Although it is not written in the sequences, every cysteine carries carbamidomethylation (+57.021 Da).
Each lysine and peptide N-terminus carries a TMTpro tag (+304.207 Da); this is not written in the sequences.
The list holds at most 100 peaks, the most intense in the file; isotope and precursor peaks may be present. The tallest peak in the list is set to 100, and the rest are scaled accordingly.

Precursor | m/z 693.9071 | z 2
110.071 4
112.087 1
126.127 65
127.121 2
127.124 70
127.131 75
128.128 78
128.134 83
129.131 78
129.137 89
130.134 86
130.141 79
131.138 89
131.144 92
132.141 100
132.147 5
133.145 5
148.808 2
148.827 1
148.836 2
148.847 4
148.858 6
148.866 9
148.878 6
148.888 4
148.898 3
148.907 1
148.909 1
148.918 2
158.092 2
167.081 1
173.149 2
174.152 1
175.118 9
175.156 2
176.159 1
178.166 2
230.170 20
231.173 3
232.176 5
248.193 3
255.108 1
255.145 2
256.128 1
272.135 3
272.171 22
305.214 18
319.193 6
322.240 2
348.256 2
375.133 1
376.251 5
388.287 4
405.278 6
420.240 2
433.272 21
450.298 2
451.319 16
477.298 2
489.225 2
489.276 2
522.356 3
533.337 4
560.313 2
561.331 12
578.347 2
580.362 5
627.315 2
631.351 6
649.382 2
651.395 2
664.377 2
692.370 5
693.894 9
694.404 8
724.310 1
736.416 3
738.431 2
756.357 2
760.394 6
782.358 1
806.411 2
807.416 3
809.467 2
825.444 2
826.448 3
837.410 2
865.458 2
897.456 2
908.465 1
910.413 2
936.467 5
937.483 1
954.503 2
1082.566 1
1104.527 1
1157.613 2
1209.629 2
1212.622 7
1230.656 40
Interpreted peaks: 451.319 y1 | 522.356 y2 | 651.395 y3 | 738.431 y4 | 809.467 y5 | 376.251 b1 | 477.298 b2 | 578.347 b3 | 649.382 b4 | 736.416 b5 | 865.458 b6 | 348.256 a1 | 305.214 intact tag | 126.127 tag reporter | 127.121 tag reporter | 127.124 tag reporter | 127.131 tag reporter | 128.128 tag reporter | 128.134 tag reporter | 129.131 tag reporter | 129.137 tag reporter | 130.134 tag reporter | 130.141 tag reporter | 131.138 tag reporter | 131.144 tag reporter | 132.141 tag reporter | 132.147 tag reporter | 133.145 tag reporter
Peptide: ATTASQ[+0.9840]AK (confidence 0.90)
Modified residues: deamidation on Q6
Elemental formula: C47[13C]14H105N11[15N]4O20
Error: -1.1 ppm
Intensity explained: 77%
Cleavages seen: 7 of 7
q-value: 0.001
From protein: Serpin H1 (Serpinh1, P19324)
Location: 86-93
Protein's organism: Mus musculus
Precursor neutral mass: 1385.800 Da
Order taken from the database: none

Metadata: Sample source (organism): Mus musculus. Conditions of this sample: material: chondrocytes; extract: total protein (unenriched); fraction: 02. For digestion, trypsin was used. The instrument was Orbitrap Fusion Lumos.